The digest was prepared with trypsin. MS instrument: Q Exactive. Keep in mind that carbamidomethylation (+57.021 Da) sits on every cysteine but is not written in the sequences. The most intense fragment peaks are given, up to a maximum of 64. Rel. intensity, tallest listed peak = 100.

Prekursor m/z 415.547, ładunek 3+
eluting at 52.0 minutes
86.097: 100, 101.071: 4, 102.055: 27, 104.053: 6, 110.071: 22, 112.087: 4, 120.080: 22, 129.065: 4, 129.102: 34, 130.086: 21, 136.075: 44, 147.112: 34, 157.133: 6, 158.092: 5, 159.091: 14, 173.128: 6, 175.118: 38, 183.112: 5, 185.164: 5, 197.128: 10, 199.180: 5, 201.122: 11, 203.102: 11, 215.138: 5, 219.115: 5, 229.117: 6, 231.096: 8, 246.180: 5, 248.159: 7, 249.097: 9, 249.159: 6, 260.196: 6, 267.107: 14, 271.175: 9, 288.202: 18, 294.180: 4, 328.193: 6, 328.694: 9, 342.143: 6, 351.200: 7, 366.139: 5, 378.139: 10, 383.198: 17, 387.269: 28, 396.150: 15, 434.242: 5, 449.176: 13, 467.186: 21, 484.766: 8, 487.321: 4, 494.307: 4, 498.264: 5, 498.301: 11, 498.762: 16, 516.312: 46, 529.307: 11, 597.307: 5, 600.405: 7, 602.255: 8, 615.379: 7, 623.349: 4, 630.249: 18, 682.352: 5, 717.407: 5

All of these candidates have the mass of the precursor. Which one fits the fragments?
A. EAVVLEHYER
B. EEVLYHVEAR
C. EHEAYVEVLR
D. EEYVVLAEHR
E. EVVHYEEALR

It's C: EHEAYVEVLR.

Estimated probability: 99%
Annotation: 175.118 -> y_1, 288.202 -> y_2, 387.269 -> y_3, 516.312 -> y_4, 615.379 -> y_5, 267.107 -> b_2, 396.150 -> b_3, 467.186 -> b_4, 630.249 -> b_5, 158.092 -> y_1-NH3, 271.175 -> y_2-NH3, 498.301 -> y_4-H2O, 249.097 -> b_2-H2O, 378.139 -> b_3-H2O, 449.176 -> b_4-H2O, 102.055 -> a_1, 602.255 -> a_5, 201.122 -> internal VE-CO, 229.117 -> internal VE, 86.097 -> imm(L/I), 110.071 -> imm(H), 112.087 -> imm(R-NH3), 136.075 -> imm(Y)